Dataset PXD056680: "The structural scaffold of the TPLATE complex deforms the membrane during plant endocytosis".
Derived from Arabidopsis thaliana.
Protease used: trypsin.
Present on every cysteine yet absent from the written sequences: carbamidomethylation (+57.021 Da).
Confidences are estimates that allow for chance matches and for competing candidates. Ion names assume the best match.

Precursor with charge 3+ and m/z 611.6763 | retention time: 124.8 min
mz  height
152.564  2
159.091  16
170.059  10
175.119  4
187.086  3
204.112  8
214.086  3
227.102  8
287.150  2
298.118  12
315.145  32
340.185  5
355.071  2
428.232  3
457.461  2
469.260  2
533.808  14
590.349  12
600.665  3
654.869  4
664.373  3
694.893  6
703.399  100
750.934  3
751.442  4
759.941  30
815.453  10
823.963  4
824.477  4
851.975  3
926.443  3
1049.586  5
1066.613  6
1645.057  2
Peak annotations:
175.119 y1
1066.613 y10
533.808 y10++
590.349 y11++
654.869 y12++
703.399 y13++
759.941 y14++
823.963 y15++
315.145 b2
428.232 b3
1049.586 y10-NH3
750.934 y14-H2O++
815.453 y15-NH3++
298.118 b2-NH3
287.150 a2
227.102 int PE
340.185 int IPE
159.091 Imm-W
751.442 y14-H2O++ isotope
Best match: WQIPEIPLNGSPGRLR (high)
Formula: C83H133N25O22 | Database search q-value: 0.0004 | Residues the ladder does not order: P7-L15